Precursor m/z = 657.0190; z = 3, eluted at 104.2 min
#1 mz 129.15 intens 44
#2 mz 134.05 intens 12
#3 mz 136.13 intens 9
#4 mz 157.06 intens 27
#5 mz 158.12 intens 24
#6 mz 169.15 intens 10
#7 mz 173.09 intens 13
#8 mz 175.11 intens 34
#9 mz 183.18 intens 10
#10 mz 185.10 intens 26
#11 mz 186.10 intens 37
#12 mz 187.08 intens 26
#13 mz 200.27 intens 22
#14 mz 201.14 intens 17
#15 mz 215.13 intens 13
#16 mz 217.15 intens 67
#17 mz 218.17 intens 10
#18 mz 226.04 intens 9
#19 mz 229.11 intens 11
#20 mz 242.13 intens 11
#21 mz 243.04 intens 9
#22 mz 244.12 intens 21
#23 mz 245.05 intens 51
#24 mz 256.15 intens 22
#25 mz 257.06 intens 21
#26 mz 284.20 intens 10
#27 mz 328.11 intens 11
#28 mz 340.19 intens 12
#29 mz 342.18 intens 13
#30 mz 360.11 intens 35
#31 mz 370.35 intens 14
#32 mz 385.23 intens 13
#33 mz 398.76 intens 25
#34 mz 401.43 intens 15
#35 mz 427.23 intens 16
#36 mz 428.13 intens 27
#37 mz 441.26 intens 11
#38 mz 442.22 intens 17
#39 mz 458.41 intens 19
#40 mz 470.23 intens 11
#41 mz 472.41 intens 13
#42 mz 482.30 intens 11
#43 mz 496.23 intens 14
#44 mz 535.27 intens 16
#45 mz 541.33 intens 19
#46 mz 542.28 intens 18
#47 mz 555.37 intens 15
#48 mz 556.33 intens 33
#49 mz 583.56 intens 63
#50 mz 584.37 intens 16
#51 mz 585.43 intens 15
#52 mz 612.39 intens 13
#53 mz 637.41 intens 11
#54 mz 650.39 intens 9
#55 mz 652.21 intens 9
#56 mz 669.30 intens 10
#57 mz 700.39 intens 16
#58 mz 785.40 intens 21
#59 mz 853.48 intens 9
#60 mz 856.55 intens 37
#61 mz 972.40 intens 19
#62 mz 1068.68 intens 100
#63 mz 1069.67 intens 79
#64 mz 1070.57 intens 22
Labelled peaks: 175.11 [y1 +R], 200.27 [b3 +AAG], 428.13 [b5 +LD], 669.30 [b8 +GLA], 583.56 [b13(2+)], 229.11 [y2-NH3], 342.18 [y3-NH3], 785.40 [y7-H2O], 157.06 [y1-H2O or b4(2+)]
What it could be:
1. AAGLDGLALGVDISEPMLAR | strong
PTMs: none; Theoretical neutral mass: 1968.0350 Da; Error: +0.1 ppm; Cleavages seen: 5 of 19; Protein: Methyltransferase type 11 (MSMEI_0095, I7FVJ1); Residues: 102-121; Protein's organism: Mycolicibacterium smegmatis; Neutral mass: 1968.035 Da

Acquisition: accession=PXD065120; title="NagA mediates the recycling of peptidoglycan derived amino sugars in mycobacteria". Organism: Mycolicibacterium smegmatis. Recorded for this sample: material: whole cells; medium: Middlebrook 7H9; time: mid-exponential phase (OD600 0.8); genotype: nagA deletion mutant. Proteins were digested with trypsin. The peptides were measured on Orbitrap Fusion. Fragment m/z values are accurate only to about 0.5.